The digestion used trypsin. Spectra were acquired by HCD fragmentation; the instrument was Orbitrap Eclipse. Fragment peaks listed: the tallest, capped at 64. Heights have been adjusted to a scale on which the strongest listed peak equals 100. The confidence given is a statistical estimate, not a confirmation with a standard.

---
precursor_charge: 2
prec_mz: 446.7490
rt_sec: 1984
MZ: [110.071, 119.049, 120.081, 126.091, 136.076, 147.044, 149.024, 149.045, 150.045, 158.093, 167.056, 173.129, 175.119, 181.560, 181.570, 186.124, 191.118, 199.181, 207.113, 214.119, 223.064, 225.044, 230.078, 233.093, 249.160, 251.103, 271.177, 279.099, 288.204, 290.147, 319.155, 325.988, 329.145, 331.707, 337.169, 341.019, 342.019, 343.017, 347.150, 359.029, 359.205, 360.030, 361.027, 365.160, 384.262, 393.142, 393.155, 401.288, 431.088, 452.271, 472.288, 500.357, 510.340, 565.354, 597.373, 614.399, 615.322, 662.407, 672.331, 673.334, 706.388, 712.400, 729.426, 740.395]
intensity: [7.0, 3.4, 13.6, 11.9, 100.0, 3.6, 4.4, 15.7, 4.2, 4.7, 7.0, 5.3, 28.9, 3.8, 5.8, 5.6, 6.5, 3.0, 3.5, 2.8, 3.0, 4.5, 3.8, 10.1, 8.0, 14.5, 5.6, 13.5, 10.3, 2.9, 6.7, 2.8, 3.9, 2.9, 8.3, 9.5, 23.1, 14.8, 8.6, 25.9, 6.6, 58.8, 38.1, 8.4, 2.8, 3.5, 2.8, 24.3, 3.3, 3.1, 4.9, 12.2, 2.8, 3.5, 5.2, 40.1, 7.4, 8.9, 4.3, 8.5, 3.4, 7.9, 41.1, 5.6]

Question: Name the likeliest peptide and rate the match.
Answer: YDNVIIR
Estimated confidence: very high, 99%

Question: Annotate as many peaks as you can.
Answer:
136.08  imm(Y)
729.43  y(6)
614.40  y(5)
175.12  y(1)
401.29  y(3)
251.10  a(2)
279.10  b(2)
500.36  y(4)
288.20  y(2)
712.40  y(6)-17
186.12  internal-NV-28
271.18  y(2)-17
597.37  y(5)-17
158.09  y(1)-17
329.15  internal-DNV
230.08  internal-DN
393.14  b(3)
214.12  internal-NV
384.26  y(3)-17

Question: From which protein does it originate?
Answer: KH domain-containing protein YLL032C (YLL032C, Q07834), residues 534 to 540.